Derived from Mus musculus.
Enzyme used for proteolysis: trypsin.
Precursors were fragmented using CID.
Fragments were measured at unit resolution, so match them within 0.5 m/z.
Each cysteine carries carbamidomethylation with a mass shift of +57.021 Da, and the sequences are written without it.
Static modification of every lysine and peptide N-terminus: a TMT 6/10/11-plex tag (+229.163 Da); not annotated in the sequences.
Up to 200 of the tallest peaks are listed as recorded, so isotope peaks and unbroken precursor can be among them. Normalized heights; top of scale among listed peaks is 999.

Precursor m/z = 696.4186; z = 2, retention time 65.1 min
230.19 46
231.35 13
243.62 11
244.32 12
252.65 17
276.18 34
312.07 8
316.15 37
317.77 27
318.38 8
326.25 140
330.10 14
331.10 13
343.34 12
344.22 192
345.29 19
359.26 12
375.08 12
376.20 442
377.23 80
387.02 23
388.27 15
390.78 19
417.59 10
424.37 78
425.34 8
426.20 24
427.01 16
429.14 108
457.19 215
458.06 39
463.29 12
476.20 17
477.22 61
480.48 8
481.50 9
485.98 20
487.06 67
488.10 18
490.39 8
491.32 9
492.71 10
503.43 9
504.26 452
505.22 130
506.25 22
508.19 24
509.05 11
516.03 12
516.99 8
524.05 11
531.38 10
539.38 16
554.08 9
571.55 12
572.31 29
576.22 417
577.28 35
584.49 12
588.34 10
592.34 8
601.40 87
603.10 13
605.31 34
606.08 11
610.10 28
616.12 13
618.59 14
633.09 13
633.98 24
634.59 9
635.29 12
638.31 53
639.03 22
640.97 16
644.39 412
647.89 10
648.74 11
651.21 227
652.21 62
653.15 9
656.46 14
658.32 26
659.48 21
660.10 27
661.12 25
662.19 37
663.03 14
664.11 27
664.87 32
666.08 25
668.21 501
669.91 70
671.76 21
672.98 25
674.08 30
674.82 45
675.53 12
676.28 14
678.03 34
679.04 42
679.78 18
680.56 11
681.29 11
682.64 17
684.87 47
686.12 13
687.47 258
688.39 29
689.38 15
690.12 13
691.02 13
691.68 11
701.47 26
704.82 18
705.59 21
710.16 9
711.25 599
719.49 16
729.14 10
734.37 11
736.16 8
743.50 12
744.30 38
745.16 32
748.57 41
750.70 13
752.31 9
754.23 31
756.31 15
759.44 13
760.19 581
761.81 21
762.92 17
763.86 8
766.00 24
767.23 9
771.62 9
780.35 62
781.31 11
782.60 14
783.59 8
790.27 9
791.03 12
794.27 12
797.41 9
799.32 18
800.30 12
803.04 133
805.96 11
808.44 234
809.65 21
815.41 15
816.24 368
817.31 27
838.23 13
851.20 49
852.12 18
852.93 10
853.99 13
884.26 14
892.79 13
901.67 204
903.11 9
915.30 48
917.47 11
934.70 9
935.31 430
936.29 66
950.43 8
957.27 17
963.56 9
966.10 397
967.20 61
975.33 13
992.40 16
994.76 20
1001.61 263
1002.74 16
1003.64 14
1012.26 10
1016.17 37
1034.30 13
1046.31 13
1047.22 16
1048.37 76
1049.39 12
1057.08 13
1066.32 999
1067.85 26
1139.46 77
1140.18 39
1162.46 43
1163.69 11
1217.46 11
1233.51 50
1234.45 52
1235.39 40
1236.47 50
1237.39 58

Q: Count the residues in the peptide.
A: Residues: 8.

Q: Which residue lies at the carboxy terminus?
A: Lysine (K).

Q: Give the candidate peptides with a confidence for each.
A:
* NLPFDVTK (95%)

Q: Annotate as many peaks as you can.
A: 376.20 y1, 935.31 y6, 576.22 y3, 816.24 b5, 687.47 prec-H2O++, 457.19 b2, 344.22 b1, 429.14 a2, 377.23 y1 M+1, 936.29 y6 M+1, 477.22 y2, 915.30 b6, 458.06 b2 M+1, 316.15 a1, 577.28 y3 M+1, 817.31 b5 M+1, 701.47 b4

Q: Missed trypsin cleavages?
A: There are none.

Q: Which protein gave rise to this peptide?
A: RNA-binding protein 12B-A (Rbm12b1, Q80YR9), residues 407 to 414 (not unique: other genes encoding it, 1).

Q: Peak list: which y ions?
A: y1, y2, y3 and y6.